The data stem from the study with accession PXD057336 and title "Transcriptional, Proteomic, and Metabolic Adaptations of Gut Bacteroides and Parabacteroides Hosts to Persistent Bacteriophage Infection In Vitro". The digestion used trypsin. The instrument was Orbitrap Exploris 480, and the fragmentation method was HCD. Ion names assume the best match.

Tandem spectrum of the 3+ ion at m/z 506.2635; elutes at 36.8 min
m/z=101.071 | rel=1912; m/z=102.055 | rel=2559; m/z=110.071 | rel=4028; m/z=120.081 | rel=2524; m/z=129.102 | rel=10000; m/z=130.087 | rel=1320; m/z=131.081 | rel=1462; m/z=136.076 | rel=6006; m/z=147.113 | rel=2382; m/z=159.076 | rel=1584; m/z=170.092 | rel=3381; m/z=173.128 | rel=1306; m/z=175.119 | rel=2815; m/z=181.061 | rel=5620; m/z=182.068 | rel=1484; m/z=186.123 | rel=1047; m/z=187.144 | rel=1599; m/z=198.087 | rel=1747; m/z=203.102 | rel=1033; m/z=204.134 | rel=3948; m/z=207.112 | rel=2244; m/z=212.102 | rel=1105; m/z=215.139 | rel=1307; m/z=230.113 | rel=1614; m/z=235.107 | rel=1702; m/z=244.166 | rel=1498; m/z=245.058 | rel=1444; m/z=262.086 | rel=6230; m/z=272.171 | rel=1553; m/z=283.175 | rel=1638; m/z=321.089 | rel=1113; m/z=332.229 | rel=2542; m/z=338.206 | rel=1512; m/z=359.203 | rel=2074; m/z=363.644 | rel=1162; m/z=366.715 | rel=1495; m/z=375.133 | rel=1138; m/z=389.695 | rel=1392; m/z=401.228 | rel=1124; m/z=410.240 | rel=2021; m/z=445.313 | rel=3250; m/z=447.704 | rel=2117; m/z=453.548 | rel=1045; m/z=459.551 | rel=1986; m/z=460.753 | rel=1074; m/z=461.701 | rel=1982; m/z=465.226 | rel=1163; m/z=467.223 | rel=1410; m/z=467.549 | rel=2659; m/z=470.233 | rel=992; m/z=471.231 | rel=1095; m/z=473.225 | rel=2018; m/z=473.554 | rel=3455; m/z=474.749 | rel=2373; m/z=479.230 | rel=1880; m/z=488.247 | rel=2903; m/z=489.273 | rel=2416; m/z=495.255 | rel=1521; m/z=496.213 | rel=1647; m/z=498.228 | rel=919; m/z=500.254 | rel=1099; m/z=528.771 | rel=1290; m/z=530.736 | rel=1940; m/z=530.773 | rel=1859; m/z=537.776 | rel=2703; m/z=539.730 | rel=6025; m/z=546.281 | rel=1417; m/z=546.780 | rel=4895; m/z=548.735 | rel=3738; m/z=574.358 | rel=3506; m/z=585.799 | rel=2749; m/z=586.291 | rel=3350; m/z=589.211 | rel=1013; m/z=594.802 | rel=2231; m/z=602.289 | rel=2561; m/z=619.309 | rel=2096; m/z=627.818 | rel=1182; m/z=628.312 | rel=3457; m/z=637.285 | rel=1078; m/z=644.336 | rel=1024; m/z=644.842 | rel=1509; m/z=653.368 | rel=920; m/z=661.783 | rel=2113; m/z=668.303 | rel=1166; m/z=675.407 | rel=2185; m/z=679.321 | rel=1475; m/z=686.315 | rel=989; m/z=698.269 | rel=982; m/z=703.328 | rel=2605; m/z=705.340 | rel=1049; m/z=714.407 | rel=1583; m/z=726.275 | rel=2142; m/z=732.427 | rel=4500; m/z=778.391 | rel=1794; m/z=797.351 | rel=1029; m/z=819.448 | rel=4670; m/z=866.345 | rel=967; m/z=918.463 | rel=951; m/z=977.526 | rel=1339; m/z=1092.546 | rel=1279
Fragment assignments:
  175.119 y1 +R
  489.273 y4 +N(deam)KA
  918.463 y8
  495.255 y9 2+ +A
  530.773 y10 2+ +A
  594.802 y11 2+ +Q
  644.336 y12 2+ +V
  230.113 b3 +AGT
  585.799 y11-H2O 2+
  586.291 y11-NH3 2+
  212.102 b3-H2O
  101.071 a2
  500.254 p-H2O 3+
  102.055 Imm-E
  644.842 y12 2+ iso1
Assignment: AGTVQAAVNESN(deam)KAR (high)
PTMs: deamidation on N12
Calculated monoisotopic mass: 1515.7641 Da
Error: +3.0 ppm
Matched intensity: 13%
Cleavages seen: 7 of 14
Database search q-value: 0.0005
Observed mass: 1515.769 Da